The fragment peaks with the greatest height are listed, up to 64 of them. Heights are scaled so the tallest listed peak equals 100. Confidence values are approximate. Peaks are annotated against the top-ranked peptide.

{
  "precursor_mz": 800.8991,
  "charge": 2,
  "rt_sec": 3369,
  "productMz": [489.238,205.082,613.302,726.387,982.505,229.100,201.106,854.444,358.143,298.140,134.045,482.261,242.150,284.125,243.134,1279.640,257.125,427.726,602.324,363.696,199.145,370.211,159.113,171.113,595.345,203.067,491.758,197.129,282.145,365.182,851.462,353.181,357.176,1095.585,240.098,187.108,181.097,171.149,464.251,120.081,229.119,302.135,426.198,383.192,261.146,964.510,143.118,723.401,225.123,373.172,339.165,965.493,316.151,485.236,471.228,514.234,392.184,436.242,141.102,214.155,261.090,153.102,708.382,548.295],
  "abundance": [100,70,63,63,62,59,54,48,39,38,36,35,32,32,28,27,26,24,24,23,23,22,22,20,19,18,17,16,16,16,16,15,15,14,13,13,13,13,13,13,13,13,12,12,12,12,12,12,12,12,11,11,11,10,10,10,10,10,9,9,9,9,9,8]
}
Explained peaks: none
Call: unassigned
Observed mass: 1599.784 Da

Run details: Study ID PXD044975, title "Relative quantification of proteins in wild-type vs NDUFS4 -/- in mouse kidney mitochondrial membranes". The sample was sourced from Mus musculus. Sample details: material: kidney mitochondrial membranes; genotype: Ndufs4 knockout (-/-); health: Leigh syndrome model; time: age 4-5 weeks. Cleavage enzyme: trypsin. For these measurements the instrument was Q Exactive HF and fragmentation was done by HCD.